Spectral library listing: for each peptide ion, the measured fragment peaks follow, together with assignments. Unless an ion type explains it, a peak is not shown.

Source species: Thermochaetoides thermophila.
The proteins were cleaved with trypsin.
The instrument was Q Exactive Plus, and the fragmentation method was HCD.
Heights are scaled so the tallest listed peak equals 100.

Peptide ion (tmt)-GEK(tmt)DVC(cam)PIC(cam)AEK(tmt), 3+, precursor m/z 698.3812
230.170	42	tag ion
371.173	7	internal C(cam)PI
376.274	31	y1
416.234	5	b2
444.762	96	b4²⁺
473.763	12	y6²⁺
494.296	23	b5²⁺
505.317	25	y2
553.779	6	y7²⁺
574.311	100	b6²⁺
576.354	39	y3
622.837	23	b7²⁺
679.380	51	b8²⁺
692.377	11	prec-H2O³⁺
692.710	17	prec-NH3³⁺
736.385	89	y4
759.393	18	b9²⁺
794.912	8	b10²⁺
839.452	6	y10²⁺
849.470	15	y5
859.436	13	b11²⁺
888.518	21	b4
946.521	72	y6
987.583	11	b5
1106.550	18	y7
1119.619	8	a6
1147.615	17	b6
1205.620	21	y8
Est. probability: 99%

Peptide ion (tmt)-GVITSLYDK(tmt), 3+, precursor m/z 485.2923
136.075	62	imm(Y)
173.128	6	internal SL-CO
201.123	1	internal SL
230.170	17	tag ion
251.102	3	internal YD-CO
279.097	3	internal YD
287.191	4	b1
327.686	3	y3²⁺
358.264	8	a2
376.275	65	y1
386.259	47	b2
471.348	5	a3
473.292	2	y2-H2O
491.301	100	y2
499.343	38	b3
572.396	3	a4
582.380	26	b4-H2O
600.391	32	b4
636.354	2	y3-H2O
654.365	96	y3
659.428	13	a5
669.412	65	b5-H2O
687.422	72	b5
767.449	7	y4
772.512	8	a6
782.496	10	b6-H2O
800.507	18	b6
854.481	4	y5
Est. probability: 99%